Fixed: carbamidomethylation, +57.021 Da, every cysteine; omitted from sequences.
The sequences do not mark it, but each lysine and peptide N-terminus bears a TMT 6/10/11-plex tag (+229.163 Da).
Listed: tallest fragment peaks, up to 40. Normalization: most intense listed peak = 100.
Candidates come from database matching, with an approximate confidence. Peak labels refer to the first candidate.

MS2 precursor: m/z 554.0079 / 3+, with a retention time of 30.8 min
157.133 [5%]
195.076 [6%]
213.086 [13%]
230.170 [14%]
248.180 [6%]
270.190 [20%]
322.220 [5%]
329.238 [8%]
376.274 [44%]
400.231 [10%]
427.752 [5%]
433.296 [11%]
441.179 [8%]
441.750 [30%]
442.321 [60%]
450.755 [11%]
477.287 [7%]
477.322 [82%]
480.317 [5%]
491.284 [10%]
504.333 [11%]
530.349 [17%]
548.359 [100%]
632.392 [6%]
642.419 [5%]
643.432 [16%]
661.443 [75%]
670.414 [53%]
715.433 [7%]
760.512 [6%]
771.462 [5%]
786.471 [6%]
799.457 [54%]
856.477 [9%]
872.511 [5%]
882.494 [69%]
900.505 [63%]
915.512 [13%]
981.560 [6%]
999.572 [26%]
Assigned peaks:
  376.274 y1
  477.322 y2
  548.359 y3
  661.443 y4
  760.512 y5
  329.238 b1
  442.321 b2
  670.414 b4
  799.457 b5
  900.505 b6
  999.572 b7
  530.349 y3-H2O
  643.432 y4-H2O
  322.220 y4-H2O²⁺
  882.494 b6-H2O
  981.560 b7-H2O
  642.419 a4
  771.462 a5
  872.511 a6
  230.170 tag ion
Putative peptide: VLPMETVLATK (99%)
Formula: C70[13C]8H136N14[15N]2O20S
Mass error: -1.7 ppm
Intensity explained: 78%
Bonds covered: 9 of 10
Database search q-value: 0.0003
Protein match: leucine--tRNA ligase (CTHT_0015400, G0S1Z5)
Protein positions: 410-420
Neutral mass: 1659.002 Da

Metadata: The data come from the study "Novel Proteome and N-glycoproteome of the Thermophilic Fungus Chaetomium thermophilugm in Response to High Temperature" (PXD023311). The sample analysed here came from Thermochaetoides thermophila. Recorded for this sample: strain: CGMCC 3.17990; material: mycelium; medium: CCM medium; time: 3 days growth; temperature: 30, 50 and 55 °C mixed in one TMT set; fraction: 17. The protease used was trypsin. Run on Q Exactive Plus, fragmented with HCD.